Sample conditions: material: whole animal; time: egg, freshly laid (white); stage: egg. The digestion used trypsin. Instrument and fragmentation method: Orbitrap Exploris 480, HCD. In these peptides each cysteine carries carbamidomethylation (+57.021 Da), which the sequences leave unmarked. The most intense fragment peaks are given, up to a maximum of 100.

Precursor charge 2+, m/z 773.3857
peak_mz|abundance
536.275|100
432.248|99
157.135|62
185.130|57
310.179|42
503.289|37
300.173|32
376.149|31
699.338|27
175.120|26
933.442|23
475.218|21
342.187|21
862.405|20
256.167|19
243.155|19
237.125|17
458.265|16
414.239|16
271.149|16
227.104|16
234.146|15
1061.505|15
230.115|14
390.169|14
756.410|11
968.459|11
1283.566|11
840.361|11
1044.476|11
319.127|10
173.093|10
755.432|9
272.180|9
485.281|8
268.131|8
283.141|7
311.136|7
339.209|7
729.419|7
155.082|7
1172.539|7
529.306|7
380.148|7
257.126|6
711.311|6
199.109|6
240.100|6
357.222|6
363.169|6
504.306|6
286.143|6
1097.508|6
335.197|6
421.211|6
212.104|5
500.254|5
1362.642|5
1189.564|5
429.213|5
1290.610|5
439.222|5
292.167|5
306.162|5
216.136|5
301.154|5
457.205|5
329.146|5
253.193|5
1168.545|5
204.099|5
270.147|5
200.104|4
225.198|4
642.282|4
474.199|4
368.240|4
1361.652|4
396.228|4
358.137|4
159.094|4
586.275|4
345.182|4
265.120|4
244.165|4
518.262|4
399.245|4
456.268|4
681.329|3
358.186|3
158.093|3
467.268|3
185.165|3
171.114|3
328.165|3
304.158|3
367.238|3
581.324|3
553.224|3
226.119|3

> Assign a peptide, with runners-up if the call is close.
ALATQQAYYPEYK
Match confidence: almost certain, 99%
Other possibilities: n/a

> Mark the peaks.
536.275 is y4+, 157.135 is a2+, 185.130 is b2+, 310.179 is y2+, 699.338 is y5+, 933.442 is y7+, 862.405 is y6+, 256.167 is b3+, 414.239 is internal LATQ, 1061.505 is y8+, 390.169 is internal YPE, 1044.476 is y8-NH3+, 283.141 is internal ATQ-H2O, 339.209 is b4-H2O+, 1172.539 is y9-NH3+, 363.169 is internal QAY, 421.211 is y3-H2O+, 1189.564 is y9+, 429.213 is internal ATQQ, 1290.610 is y10+, 439.222 is y3+, 292.167 is y2-H2O+, 301.154 is internal ATQ, 1361.652 is y11+, 586.275 is y9-H2O++, 518.262 is y4-H2O+, 681.329 is y11++, 467.268 is b5-H2O+, 328.165 is internal QQA
Apparently also in the isolation window: TYDAEKEFEEMR/2 at m/z 774.34, with 175.120 is y1+, 265.120 is b2+, 306.162 is y2+, 380.148 is b3+, 840.361 is y6+, 968.459 is y7+, 1097.508 is y8+, 1168.545 is y9+, 1283.566 is y10+